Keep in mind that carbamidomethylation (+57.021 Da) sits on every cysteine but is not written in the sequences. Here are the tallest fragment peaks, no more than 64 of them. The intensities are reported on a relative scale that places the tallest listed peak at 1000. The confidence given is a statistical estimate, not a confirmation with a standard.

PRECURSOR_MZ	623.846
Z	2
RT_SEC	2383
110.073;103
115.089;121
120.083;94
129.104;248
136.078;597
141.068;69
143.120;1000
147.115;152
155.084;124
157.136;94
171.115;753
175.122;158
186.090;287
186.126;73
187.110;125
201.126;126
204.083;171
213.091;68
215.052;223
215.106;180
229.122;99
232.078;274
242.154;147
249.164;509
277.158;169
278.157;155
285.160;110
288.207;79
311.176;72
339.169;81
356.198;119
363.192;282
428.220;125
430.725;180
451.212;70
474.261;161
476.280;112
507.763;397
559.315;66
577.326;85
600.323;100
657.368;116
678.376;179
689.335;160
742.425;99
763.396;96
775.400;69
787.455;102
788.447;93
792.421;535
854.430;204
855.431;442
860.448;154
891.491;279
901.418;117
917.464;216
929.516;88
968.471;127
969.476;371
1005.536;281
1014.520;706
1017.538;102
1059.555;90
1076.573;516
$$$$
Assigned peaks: 147.115 y1, 363.192 y3, 476.280 y4, 577.326 y5, 678.376 y6, 792.421 y7, 891.491 y8, 1005.536 y9, 1076.573 y10, 171.115 b2, 242.154 b3, 356.198 b4, 129.104 y1-H2O, 559.315 y5-H2O, 775.400 y7-NH3, 1059.555 y10-NH3, 339.169 b4-NH3, 143.120 a2, 285.160 internal VAN
Proposed peptide: AVANVNTTISEK
P(correct): 0.99
Elemental formula: C52H91N15O20
Theoretical neutral mass: 1245.6565 Da
Explained intensity: 38%
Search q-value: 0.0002
Protein match: Enolase (eno, A0A1D2K5L8)
Neutral mass: 1245.677 Da
Order taken from the database: A1-V2, S10-E11

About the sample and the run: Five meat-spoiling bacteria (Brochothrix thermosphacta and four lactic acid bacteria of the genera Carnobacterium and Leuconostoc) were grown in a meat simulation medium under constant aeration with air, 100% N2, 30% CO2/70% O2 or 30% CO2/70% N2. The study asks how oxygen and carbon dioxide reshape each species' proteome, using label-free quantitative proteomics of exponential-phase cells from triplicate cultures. Proteins were digested with trypsin. Fragmentation by HCD; spectra measured on Q Exactive HF-X.